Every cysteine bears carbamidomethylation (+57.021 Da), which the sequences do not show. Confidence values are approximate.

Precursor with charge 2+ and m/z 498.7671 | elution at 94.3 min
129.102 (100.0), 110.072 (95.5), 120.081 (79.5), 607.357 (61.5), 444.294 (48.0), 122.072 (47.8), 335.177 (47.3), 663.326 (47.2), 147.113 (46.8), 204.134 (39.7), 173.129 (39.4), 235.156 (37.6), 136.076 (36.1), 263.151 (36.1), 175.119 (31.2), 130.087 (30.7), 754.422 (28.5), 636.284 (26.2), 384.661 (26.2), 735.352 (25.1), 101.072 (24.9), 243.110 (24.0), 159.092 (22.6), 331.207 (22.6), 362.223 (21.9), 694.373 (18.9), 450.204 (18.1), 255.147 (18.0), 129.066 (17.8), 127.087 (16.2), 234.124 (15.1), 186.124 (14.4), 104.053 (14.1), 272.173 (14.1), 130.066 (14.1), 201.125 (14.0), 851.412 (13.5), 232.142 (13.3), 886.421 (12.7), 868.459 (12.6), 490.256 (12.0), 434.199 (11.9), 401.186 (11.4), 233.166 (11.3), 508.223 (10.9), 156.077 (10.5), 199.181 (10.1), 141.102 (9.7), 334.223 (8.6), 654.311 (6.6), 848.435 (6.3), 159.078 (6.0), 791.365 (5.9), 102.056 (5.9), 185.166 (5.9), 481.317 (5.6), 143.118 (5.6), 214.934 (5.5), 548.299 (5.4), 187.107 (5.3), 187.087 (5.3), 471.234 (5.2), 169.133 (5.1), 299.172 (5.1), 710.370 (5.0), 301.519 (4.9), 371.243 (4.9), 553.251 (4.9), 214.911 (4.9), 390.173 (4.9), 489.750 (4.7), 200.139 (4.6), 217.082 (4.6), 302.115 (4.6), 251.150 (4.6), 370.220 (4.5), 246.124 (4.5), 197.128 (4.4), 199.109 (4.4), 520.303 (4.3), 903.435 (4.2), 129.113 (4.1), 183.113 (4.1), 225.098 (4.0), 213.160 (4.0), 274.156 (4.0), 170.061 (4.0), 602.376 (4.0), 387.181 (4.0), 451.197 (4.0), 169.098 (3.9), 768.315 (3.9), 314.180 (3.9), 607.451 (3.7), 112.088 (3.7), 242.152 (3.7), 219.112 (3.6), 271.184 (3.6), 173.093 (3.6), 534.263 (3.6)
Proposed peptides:
- GANFYIVGR | high
Mods: none; Chemical formula: C46H69N13O12; Precursor error: +0.8 ppm; Share of listed intensity explained: 27%; Bond coverage: 7 of 8; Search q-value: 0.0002; Measured neutral mass: 995.520 Da; Residues whose order the peaks leave open: G1-A2
Annotated peaks: 175.119 [y1]; 232.142 [y2]; 331.207 [y3]; 444.294 [y4]; 607.357 [y5]; 754.422 [y6]; 868.459 [y7]; 129.066 [b2]; 243.110 [b3]; 390.173 [b4]; 553.251 [b5]; 314.180 [y3-NH3]; 225.098 [b3-H2O]; 101.072 [a2]; 490.256 [precursor-NH3++]; 112.088 [imm R-NH3]; 120.081 [imm F]; 129.113 [imm R]; 136.076 [imm Y]

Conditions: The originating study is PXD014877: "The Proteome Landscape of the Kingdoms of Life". Enzyme: trypsin. The fragmentation method was HCD, and the measurements were made on Q Exactive.